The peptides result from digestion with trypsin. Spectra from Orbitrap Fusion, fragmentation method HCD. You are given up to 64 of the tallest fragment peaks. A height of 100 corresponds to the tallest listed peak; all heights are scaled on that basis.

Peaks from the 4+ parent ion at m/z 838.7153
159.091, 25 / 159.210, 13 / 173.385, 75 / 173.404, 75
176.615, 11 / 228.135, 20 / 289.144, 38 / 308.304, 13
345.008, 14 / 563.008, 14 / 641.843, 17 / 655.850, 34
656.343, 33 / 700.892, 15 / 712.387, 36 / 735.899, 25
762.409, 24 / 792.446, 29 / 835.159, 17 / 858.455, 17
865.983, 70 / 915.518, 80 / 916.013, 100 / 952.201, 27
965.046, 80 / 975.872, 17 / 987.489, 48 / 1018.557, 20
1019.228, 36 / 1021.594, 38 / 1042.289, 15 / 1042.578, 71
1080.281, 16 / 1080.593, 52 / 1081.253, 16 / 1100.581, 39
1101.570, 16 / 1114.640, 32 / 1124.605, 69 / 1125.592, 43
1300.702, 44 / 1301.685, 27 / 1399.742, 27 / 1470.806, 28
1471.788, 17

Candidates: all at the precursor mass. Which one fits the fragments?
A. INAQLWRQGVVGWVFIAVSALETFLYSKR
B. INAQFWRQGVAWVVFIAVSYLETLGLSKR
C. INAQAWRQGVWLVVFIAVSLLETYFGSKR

Selected: C, INAQAWRQGVWLVVFIAVSLLETYFGSKR.

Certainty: 99%
Matched peaks: imm W (159.091) | b2 (228.135) | y11-H2O++ (641.843) | b11++ (655.850) | b12++ (712.387) | y13++ (735.899) | y14++ (792.446) | y7 (858.455) | y15++ (865.983) | y16++ (915.518) | y16++ 13C (916.013) | y24+++ (952.201) | y17++ (965.046) | y25+++ (975.872) | y8 (987.489) | y26+++ (1018.557) | y18++ (1021.594) | y28+++ (1080.281) | y9 (1100.581) | y19++ (1114.640) | b10 (1124.605) | y11 (1300.702) | y12 (1399.742) | y13 (1470.806)